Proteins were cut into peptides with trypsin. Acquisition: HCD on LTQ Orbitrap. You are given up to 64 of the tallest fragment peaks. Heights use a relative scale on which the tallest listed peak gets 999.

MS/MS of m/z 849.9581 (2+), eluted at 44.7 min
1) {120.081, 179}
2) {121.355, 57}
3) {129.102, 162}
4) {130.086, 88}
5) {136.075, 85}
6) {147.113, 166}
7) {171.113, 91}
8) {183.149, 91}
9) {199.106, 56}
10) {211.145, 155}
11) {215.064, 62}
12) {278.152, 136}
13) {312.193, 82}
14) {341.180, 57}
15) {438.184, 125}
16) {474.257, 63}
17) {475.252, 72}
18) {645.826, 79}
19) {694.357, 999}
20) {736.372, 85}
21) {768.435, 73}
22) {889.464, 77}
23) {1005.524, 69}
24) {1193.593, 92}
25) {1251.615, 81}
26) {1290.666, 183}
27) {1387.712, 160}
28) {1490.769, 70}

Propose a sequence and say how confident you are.
IPTPPSTAGVQVIC[+57.0215]MK (very high)

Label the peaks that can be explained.
129.102 = y1-H2O; 130.086 = y1-NH3; 147.113 = y1; 171.113 = int PT-CO; 183.149 = a2; 199.106 = int PT; 211.145 = b2; 278.152 = y2; 312.193 = b3; 438.184 = y3; 645.826 = y12^2; 694.357 = y13^2; 736.372 = y14-NH3^2; 1005.524 = y9; 1193.593 = y11; 1290.666 = y12; 1387.712 = y13

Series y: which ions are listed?
y1, y2, y3, y9, y11, y12 and y13.